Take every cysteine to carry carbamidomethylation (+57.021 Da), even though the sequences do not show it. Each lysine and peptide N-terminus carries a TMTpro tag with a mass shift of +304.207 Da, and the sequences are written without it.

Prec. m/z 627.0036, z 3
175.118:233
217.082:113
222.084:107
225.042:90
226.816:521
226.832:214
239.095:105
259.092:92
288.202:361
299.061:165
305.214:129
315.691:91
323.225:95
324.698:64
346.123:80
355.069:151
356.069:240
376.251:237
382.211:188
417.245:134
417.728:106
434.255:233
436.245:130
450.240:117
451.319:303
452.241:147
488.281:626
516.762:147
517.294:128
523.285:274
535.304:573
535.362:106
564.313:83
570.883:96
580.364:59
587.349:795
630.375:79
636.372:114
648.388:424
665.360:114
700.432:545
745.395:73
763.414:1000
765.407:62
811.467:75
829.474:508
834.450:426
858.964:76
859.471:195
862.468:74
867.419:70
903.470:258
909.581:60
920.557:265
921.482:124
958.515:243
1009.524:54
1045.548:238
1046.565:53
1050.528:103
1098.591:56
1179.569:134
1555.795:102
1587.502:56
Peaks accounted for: {"175.118": "y1", "217.082": "int SE", "259.092": "int EE", "288.202": "y2", "305.214": "tag ion", "346.123": "int SEE", "417.245": "y3", "434.255": "b1", "488.281": "y4", "517.294": "b2-H2O", "535.304": "b2", "587.349": "y5", "630.375": "b3-H2O", "648.388": "b3", "700.432": "y6", "763.414": "b4", "811.467": "y7-H2O", "829.474": "y7", "834.450": "b5", "903.470": "b6-H2O", "921.482": "b6", "958.515": "y8", "1045.548": "y9", "1050.528": "b7", "1179.569": "b8"}
Best candidate: ETIDASEELVAEIR
Confidence in the match: very high
Mods: only the fixed ones; Formula: C74[13C]7H136N18[15N]2O30; Matched intensity: 59%; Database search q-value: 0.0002; Precursor neutral mass: 1877.989 Da; Residues whose order the peaks leave open: none

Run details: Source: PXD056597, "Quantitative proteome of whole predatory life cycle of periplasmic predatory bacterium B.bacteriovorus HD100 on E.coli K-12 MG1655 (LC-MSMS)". The analysed material came from Bdellovibrio bacteriovorus HD100. Protein cleavage by trypsin. Measurements were performed with Orbitrap Fusion Lumos as the instrument.